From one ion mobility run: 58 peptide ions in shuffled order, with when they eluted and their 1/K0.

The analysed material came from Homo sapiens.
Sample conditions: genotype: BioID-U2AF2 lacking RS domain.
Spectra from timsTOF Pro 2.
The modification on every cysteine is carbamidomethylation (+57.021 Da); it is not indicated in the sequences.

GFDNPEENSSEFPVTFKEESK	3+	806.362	65.5	1.065
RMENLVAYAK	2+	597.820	42.9	0.960
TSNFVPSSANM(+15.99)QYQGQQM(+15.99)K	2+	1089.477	43.1	1.205
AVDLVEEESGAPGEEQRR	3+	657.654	45.3	0.972
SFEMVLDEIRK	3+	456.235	70.5	0.793
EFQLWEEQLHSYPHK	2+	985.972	62.9	1.178
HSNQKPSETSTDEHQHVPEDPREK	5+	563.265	14.0	0.850
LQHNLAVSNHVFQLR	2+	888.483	55.5	1.206
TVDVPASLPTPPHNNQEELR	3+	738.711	60.6	0.915
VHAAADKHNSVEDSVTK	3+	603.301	13.9	0.838
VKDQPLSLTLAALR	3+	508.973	72.7	0.864
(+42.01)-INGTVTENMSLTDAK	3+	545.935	62.5	0.814
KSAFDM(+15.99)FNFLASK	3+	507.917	74.5	0.786
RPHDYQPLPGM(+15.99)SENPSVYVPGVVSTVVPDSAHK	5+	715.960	73.1	1.035
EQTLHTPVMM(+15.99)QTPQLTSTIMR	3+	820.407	70.5	0.975
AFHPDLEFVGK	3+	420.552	61.0	0.802
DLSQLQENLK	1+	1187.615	59.7	1.422
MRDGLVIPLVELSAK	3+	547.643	86.2	0.865
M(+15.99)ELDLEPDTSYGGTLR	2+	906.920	67.6	1.110
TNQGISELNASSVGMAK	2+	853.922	57.3	1.107
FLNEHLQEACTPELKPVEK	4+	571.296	57.4	0.917
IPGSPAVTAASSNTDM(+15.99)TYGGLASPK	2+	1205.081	61.1	1.313
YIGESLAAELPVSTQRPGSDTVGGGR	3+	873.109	72.5	1.016
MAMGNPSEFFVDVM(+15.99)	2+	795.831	93.1	1.034
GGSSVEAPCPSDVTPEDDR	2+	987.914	49.1	1.154
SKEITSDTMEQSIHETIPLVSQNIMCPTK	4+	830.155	81.0	1.054
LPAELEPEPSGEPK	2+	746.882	54.2	1.047
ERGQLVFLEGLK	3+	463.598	69.3	0.781
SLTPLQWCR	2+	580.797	63.2	0.915
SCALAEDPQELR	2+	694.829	49.5	0.991
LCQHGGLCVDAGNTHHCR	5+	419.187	21.1	0.759
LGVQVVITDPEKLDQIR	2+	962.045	76.3	1.253
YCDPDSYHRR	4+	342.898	25.8	0.688
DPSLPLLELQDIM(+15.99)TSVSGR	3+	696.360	99.6	0.935
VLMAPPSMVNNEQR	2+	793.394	59.5	1.059
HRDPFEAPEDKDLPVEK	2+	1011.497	46.9	1.216
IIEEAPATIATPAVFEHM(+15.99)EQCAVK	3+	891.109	72.7	1.130
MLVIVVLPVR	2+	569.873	89.6	0.894
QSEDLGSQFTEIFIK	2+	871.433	88.1	1.113
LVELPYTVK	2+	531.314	63.4	0.880
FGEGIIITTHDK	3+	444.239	55.0	0.811
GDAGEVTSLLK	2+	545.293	59.0	0.905
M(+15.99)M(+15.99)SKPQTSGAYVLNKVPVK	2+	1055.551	46.4	1.230
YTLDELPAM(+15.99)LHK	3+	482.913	61.1	0.812
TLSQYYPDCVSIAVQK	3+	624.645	69.3	0.905
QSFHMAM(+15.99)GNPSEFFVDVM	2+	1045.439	92.1	1.193
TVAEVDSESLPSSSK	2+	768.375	45.3	1.020
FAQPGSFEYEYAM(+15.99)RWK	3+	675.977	70.0	0.938
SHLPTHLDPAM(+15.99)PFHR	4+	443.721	45.6	0.792
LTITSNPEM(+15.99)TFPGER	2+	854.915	61.2	1.076
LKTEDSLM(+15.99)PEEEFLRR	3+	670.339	59.4	0.960
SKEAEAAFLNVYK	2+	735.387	56.6	1.036
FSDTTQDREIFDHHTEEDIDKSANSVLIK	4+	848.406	63.6	1.063
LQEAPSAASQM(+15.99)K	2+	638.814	29.2	0.946
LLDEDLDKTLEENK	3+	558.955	61.6	0.869
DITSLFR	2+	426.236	73.7	0.784
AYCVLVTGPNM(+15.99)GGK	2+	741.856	52.7	1.030
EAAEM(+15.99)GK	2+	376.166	8.1	0.729